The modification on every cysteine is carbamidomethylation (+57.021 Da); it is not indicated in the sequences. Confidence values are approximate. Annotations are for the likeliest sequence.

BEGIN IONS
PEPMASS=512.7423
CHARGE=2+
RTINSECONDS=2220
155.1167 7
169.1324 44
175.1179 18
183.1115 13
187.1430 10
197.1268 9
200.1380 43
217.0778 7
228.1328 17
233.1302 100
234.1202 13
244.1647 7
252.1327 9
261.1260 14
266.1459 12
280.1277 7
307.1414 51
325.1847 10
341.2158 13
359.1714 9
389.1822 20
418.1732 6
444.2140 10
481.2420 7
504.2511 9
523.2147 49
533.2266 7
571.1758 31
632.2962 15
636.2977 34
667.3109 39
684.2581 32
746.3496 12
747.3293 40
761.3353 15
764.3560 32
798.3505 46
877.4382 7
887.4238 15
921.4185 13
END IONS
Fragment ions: none made
Best hit: no peptide assigned

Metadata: Proteins were digested with trypsin. These spectra were measured on Q Exactive.